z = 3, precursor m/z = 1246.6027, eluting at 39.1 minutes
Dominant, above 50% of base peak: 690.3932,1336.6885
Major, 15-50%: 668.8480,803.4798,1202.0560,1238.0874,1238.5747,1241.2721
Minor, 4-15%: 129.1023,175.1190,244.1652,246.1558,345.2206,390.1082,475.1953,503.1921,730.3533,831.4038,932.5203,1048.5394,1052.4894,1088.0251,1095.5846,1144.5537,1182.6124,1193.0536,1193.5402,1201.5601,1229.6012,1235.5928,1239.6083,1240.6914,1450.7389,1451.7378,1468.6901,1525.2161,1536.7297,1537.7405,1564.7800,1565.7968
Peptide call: NCDGLKVTEKDVDNLASWNANNPGSYEIPFTVAR [probable]
Monoisotopic mass: 3736.7791 Da; Error: +1.9 ppm; Explained intensity: 64%; Bonds covered: 15 of 33; Protein match: Aconitate hydratase (Amuc_0904, B2UQK1); Taxon: Akkermansia muciniphila
Fragment ions: 175.1190 y1, 246.1558 y2, 345.2206 y3, 690.3932 y6, 803.4798 y7, 932.5203 y8, 1095.5846 y9, 1182.6124 y10, 1336.6885 y12, 668.8480 y12^2+, 1450.7389 y13, 1564.7800 y14, 390.1082 b4, 503.1921 b5, 730.3533 b7, 831.4038 b8, 1201.5601 b22^2+, 1193.0536 b22-NH3^2+, 475.1953 a5, 1202.0560 b22^2+ isotope, 1451.7378 y13 isotope, 1565.7968 y14 isotope

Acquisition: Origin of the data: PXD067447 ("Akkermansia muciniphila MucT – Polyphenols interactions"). The sample was obtained from Akkermansia muciniphila ATCC BAA-835. Cell pellets lysed by sonication in Tris buffer, proteins reduced, alkylated and trypsin digested; peptides analysed by nanoLC-MS/MS on an nLC1000 with an Orbitrap Exploris 480. Sample conditions: strain: MucT (ATCC BAA-835); material: cells; medium: basal medium; treatment: vehicle control; time: 21 h. The proteins were cleaved with trypsin. Fragment spectra were generated by HCD and measured on Orbitrap Exploris 480.